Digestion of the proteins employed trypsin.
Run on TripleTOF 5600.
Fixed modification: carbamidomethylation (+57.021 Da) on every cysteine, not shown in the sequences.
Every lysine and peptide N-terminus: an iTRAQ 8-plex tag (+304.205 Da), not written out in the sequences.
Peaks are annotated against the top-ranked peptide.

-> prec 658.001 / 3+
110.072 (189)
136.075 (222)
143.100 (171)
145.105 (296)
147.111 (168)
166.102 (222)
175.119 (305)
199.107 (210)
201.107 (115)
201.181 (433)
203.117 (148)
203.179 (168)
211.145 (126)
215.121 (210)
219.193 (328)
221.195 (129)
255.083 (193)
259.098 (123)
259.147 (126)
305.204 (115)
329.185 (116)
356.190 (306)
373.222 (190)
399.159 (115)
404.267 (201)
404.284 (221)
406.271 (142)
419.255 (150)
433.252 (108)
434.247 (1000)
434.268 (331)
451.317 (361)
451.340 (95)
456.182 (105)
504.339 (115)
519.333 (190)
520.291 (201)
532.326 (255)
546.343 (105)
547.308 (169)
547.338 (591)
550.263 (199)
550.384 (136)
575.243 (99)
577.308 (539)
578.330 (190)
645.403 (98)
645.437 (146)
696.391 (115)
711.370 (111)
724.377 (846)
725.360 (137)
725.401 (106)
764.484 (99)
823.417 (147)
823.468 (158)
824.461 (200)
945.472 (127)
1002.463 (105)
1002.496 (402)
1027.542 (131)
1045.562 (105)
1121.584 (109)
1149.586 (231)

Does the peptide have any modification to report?
No.

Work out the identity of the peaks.
y1 at 175.119; y3-17 at 356.190; y3 at 373.222; b1 at 434.247; y4 at 520.291; b2 at 547.338; y5 at 577.308; y6 at 724.377; b6 at 945.472; b7 at 1002.496; y9 at 1027.542; a8 at 1121.584; b8 at 1149.586

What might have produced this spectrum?
- ELPEGDGFVFGFPTR (prob. 99%)

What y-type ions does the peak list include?
y1, y3, y4, y5, y6 and y9.

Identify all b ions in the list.
b1, b2, b6, b7 and b8.